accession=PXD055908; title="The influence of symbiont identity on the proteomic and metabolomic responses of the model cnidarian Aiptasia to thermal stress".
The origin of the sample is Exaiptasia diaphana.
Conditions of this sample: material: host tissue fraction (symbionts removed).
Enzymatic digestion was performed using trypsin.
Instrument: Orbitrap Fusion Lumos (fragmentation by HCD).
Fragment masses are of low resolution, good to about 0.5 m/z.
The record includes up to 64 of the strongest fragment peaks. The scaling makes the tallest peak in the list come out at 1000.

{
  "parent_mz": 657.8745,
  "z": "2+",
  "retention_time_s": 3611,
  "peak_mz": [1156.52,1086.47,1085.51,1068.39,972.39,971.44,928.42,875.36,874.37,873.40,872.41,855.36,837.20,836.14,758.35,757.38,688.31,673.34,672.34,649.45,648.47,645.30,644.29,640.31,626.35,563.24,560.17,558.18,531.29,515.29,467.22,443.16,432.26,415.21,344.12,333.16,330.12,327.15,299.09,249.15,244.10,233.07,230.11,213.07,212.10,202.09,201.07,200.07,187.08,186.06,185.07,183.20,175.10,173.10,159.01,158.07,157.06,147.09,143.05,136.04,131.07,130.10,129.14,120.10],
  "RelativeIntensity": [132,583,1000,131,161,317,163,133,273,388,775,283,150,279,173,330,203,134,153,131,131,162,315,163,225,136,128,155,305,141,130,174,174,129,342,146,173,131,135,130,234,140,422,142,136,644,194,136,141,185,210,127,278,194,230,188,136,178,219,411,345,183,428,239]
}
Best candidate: (cam)-TANVDLIVVGTR (confidence 85%) or other (confidence 15%)
Protein: UspA domain-containing protein (A0A913WZU0); Neutral mass: 1313.734 Da; Order not fixed by the main ion series: G10-T11
Fragment matches: 1085.51 = y10, 872.41 = y8, 202.09 = a2, 1086.47 = y10 iso1, 230.11 = b2, 873.40 = y8 iso1, 131.07 = a1, 344.12 = b3, 757.38 = y7, 971.44 = y9, 644.29 = y6, 531.29 = y5, 175.10 = y1, 159.01 = b1, 626.35 = y6-H2O, 443.16 = b4, 432.26 = y4, 758.35 = y7 iso1, 645.30 = y6 iso1, 972.39 = y9 iso1, 558.18 = b5, 333.16 = y3, 157.06 = y1-H2O, 212.10 = b2-H2O, 1156.52 = y11, 415.21 = a4 or y4-NH3